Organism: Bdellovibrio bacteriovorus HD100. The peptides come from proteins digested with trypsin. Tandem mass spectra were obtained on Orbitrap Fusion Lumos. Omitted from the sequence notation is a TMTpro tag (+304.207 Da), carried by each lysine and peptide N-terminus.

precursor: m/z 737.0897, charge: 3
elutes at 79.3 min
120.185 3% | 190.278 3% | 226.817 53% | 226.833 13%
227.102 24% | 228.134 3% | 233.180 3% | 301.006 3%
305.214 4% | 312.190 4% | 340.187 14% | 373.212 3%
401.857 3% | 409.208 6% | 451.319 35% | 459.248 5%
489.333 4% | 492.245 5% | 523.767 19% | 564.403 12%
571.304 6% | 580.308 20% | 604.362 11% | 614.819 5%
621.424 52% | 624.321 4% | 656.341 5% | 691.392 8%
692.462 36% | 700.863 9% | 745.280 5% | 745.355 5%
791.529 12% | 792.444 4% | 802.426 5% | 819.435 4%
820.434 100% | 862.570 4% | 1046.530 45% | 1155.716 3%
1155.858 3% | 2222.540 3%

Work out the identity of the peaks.
internal EP at 227.102 | internal VAG at 228.134 | tag ion at 305.214 | internal PEL at 340.187 | y(1)+ at 451.319 | b(2)+ at 489.333 | y(2)+ at 564.403 | b(3)+ at 604.362 | y(3)+ at 621.424 | b(4)+ at 691.392 | y(4)+ at 692.462 | y(5)+ at 791.529 | a(5)+ at 792.444 | b(5)-H2O+ at 802.426 | b(5)+ at 820.434 | y(6)+ at 862.570 | b(7)+ at 1046.530

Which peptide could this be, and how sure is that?
ALDSEPELSTAVAGLK (prob. 0.99)

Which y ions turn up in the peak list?
y1, y2, y3, y4, y5 and y6.

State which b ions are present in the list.
b2, b3, b4, b5 and b7.

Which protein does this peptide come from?
TPR-domain containing protein (Bd0126, Q6MRG0), residues 90 to 105.